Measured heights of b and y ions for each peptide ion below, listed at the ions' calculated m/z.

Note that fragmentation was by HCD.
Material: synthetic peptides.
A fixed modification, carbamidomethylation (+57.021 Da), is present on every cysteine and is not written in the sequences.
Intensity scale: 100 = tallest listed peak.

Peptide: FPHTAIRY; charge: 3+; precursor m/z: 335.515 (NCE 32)
mz:182.08 int:5 (y1), mz:338.18 int:10 (y2), mz:380.71 int:26 (y6^2), mz:382.19 int:3 (b3)
mz:429.24 int:4 (y7^2), mz:451.27 int:12 (y3), mz:522.30 int:32 (y4), mz:623.35 int:100 (y5)
mz:760.41 int:22 (y6)

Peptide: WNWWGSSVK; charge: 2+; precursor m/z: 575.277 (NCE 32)
mz:147.11 int:23 (y1), mz:246.18 int:10 (y2), mz:301.13 int:51 (b2), mz:333.21 int:14 (y3)
mz:420.25 int:14 (y4), mz:425.22 int:2 (y7^2), mz:477.27 int:100 (y5), mz:487.21 int:12 (b3)
mz:663.35 int:97 (y6), mz:849.43 int:92 (y7), mz:963.47 int:45 (y8), mz:1003.44 int:6 (b8)

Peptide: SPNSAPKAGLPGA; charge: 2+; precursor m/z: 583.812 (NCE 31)
mz:185.09 int:12 (b2), mz:244.13 int:100 (y3), mz:299.14 int:5 (b3), mz:386.17 int:6 (b4)
mz:457.20 int:10 (b5), mz:540.30 int:10 (y12^2), mz:710.42 int:35 (y8), mz:781.46 int:7 (y9)
mz:868.49 int:7 (y10), mz:923.49 int:36 (b10), mz:982.53 int:8 (y11)

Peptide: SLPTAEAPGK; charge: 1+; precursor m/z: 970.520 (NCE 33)
mz:147.11 int:6 (y1), mz:204.13 int:12 (y2), mz:298.18 int:3 (b3), mz:301.19 int:100 (y3)
mz:372.22 int:48 (y4), mz:501.27 int:14 (y5), mz:572.30 int:11 (y6), mz:599.30 int:9 (b6)
mz:670.34 int:9 (b7), mz:770.40 int:51 (y8)

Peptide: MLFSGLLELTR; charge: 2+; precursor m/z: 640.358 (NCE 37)
mz:175.12 int:25 (y1), mz:245.13 int:43 (b2), mz:276.17 int:7 (y2), mz:389.25 int:19 (y3)
mz:392.20 int:7 (b3), mz:518.29 int:24 (y4), mz:631.38 int:36 (y5), mz:744.46 int:13 (y6)
mz:801.48 int:56 (y7), mz:888.51 int:93 (y8), mz:1035.58 int:100 (y9), mz:1148.67 int:12 (y10)